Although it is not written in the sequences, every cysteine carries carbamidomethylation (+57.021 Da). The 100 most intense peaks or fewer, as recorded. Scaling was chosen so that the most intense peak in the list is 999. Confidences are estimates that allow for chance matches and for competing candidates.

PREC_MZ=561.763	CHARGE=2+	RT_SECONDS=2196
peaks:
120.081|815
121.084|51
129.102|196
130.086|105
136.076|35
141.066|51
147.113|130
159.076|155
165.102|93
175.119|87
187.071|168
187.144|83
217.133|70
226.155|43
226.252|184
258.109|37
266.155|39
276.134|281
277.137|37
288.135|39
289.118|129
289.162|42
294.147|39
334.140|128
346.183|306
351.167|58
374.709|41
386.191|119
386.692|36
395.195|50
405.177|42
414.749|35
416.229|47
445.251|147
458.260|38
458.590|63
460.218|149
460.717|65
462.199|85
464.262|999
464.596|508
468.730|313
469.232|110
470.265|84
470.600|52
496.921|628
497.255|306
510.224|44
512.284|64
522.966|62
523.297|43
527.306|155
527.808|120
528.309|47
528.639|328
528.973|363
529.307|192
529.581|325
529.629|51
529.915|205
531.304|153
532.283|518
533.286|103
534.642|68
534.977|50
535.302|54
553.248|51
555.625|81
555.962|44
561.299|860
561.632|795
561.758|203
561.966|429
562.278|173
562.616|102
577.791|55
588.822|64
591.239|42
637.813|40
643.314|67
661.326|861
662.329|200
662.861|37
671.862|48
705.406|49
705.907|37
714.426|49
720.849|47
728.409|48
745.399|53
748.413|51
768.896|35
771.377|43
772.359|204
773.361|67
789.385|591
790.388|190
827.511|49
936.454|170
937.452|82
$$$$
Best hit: N[+0.9840]AFQESVGNR, almost certain, 99%
Modifications: deamidation on N1 | Intensity explained: 39% | Bonds covered: 8 of 9 | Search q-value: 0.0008 | From protein: Fatty-acid-binding protein 1 (FAP1, Q9M1X2) | Location: 178-187 | Species: Arabidopsis thaliana
Fragment annotation: y1 (175.12), y2 (289.16), y3 (346.18), y4 (445.25), y5 (532.28), y6 (661.33), y7 (789.39), y7^2 (395.20), y8 (936.45), y8^2 (468.73), b2 (187.07), b3 (334.14), b4 (462.20), b5 (591.24), y6-H2O (643.31), y7-H2O (771.38), y7-NH3 (772.36), y7-H2O^2 (386.19), y8-NH3^2 (460.22), a2 (159.08), precursor-NH3^2 (553.25), precursor^2 (561.76), internal FQE (405.18), immonium F (120.08), immonium F isotope (121.08), y7-H2O^2 isotope (386.69), y8-NH3^2 isotope (460.72), y8^2 isotope (469.23), y5 isotope (533.29), y6 isotope (662.33), y7-NH3 isotope (773.36), y7 isotope (790.39), y8 isotope (937.45)

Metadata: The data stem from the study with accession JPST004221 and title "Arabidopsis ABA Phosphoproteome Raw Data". Source species: Arabidopsis thaliana. Sample conditions: strain: Col-0; genotype: wild type; material: shoot; treatment: abscisic acid (ABA); dose: 50 µM; time: 90 min; extract: phosphopeptide enrichment (HAMMOC). Proteins were proteolysed with trypsin. For these measurements the instrument was Q Exactive and fragmentation was done by HCD.